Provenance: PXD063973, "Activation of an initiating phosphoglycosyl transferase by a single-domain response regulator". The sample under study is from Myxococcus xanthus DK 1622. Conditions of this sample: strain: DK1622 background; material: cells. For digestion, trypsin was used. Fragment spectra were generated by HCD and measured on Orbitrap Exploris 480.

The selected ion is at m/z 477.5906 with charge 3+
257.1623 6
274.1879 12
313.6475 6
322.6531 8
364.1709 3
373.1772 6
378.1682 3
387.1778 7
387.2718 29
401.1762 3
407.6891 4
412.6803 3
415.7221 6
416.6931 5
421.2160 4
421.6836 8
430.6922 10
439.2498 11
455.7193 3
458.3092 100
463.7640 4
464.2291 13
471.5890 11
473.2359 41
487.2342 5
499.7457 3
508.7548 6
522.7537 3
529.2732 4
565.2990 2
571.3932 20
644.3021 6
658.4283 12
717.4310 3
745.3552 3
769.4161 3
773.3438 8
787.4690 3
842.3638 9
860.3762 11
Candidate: DERKDESIAIVR
Match confidence: 0.99
PTMs: none; Calculated mass: 1429.7525 Da; Source protein: oxoglutarate dehydrogenase (succinyl-transferring) (sucA, Q1CZK3); Organism: Myxococcus xanthus; Measured neutral mass: 1429.750 Da
What each peak is: y2-NH3 (257.1623) | y2 (274.1879) | b5-H2O++ (313.6475) | b5++ (322.6531) | b6-H2O++ (378.1682) | b6++ (387.1778) | y3 (387.2718) | b3 (401.1762) | b7-H2O++ (421.6836) | b7++ (430.6922) | y11+++ (439.2498) | y4 (458.3092) | precursor-H2O+++ (471.5890) | b8++ (487.2342) | b9++ (522.7537) | b4 (529.2732) | y5 (571.3932) | b5 (644.3021) | y6 (658.4283) | b6 (773.3438) | y7 (787.4690) | b7-H2O (842.3638) | b7 (860.3762)